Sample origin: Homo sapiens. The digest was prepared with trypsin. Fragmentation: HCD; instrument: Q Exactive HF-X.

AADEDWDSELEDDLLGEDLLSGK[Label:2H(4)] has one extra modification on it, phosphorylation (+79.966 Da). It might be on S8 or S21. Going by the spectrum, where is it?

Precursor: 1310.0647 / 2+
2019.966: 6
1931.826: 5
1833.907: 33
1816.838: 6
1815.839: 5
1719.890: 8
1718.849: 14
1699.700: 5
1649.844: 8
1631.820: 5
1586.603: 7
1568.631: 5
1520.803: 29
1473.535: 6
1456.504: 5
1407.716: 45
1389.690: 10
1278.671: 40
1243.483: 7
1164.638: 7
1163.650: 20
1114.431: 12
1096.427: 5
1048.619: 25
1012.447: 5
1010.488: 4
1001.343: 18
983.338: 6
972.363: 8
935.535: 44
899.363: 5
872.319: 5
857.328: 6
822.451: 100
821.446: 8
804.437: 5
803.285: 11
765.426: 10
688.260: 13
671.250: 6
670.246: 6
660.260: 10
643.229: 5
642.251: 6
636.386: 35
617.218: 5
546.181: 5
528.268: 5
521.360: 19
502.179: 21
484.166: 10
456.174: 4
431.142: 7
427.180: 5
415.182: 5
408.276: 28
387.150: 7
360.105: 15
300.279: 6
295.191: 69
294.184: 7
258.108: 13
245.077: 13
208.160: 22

Placement on S8 fits y3 at 295.191, y8 at 822.451 and y13 at 1407.716; placement on S21 does not. Site assignment: S8 (AADEDWDS[Phospho]ELEDDLLGEDLLSGK[Label:2H(4)]).

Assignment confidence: confident, 99%
Peak assignments:
mz,ion
208.160,y2
245.077,int. DE
258.108,b3
295.191,y3
360.105,int. DED
387.150,b4
408.276,y4
415.182,int. LGED
431.142,int. ADED
484.166,b5-H2O
502.179,b5
521.360,y5
546.181,int. DEDW
636.386,y6
660.260,a6
670.246,b6-H2O
688.260,b6
765.426,y7
803.285,b7
804.437,y8-H2O
822.451,y8
935.535,y9
1001.343,b9-H3PO4
1010.488,y18-H3PO4²⁺
1048.619,y10
1114.431,b10-H3PO4
1163.650,y11
1243.483,b11-H3PO4
1278.671,y12
1407.716,y13
1473.535,b13-H3PO4
1520.803,y14
1586.603,b14-H3PO4
1631.820,y15-H2O
1649.844,y15
1699.700,b15-H3PO4
1718.849,y16-H3PO4
1816.838,y16
1833.907,y17-H3PO4
2019.966,y18-H3PO4